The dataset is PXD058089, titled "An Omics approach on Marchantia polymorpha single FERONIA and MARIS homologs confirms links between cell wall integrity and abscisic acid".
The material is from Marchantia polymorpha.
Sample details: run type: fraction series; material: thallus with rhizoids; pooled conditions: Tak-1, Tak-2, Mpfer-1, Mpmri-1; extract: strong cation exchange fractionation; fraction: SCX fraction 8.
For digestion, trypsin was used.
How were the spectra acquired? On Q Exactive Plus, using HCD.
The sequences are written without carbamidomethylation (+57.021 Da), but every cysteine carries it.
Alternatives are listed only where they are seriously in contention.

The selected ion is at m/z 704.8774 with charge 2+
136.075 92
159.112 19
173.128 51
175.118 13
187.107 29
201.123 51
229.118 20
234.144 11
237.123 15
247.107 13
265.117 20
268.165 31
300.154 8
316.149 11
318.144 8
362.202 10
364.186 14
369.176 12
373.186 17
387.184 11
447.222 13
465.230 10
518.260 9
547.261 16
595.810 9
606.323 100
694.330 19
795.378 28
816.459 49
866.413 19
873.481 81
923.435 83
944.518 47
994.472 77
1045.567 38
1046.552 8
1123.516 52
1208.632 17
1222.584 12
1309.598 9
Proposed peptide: SLYTAGPLPFQSK
ID confidence: 99%
Monoisotopic mass: 1407.7398 Da; Precursor mass error: +0.3 ppm; Measured neutral mass: 1407.740 Da; Order not shown by the fragments: S1-L2, P7-L8, P9-F10, S12-K13
Annotated peaks:
* 606.323 = y5+
* 136.075 = imm Y
* 873.481 = y8+
* 173.128 = a2+
* 201.123 = b2+
* 816.459 = y7+
* 944.518 = y9+
* 1045.567 = y10+
* 268.165 = int. GPL
* 265.117 = int. YT
* 1208.632 = y11+
* 373.186 = int. PFQ
* 237.123 = int. YT-CO
* 364.186 = b3+
* 247.107 = int. YT-H2O
* 447.222 = b4-H2O+
* 234.144 = y2+
* 465.230 = b4+
* 362.202 = y3+
* 518.260 = b5-H2O+
* 595.810 = y11-H2O++
Looks chimeric with: VSVEAGATFGWER (2+, m/z 704.85): y1+ 175.118, b2+ 187.107, y4+ 547.261, y5+ 694.330, y6+ 795.378, y7+ 866.413, y8+ 923.435, y9+ 994.472, y10+ 1123.516, y11+ 1222.584